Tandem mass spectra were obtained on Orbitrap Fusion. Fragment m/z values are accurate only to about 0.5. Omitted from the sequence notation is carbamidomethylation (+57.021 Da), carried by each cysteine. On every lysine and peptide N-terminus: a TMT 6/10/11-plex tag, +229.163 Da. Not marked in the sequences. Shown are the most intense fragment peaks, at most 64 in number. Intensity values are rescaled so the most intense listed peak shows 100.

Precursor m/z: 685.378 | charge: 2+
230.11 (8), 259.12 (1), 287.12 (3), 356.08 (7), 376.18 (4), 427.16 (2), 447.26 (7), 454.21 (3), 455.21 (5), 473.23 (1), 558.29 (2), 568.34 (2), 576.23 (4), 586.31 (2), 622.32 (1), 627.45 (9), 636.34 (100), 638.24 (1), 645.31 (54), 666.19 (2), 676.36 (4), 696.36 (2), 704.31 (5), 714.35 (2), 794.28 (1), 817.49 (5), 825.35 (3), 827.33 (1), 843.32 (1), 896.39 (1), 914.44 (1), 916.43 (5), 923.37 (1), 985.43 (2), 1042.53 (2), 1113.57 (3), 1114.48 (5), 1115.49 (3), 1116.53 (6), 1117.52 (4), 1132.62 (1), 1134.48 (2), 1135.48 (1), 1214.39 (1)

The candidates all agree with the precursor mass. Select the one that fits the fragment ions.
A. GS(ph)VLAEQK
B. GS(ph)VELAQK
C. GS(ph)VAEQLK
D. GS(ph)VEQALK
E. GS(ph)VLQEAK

E fits best. b and y ions with a match: 7 for A, 5 for B, 5 for C, 5 for D and 11 for E.

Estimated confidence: high
Fragment assignments:
ion	m/z
parent-H3PO4++	636.34
y2	447.26
b2-H3PO4	356.08
b3-H3PO4	455.21
y6	916.43
y5	817.49
y4	704.31
y1	376.18
y3	576.23
parent-H2O++	676.36
b1	287.12
b2	454.21
b6-H3PO4	825.35
b5-H3PO4	696.36
b4	666.19
b4-H3PO4	568.34
y7-H3PO4	985.43
b7-H3PO4	896.39
b5	794.28
b6	923.37
a1	259.12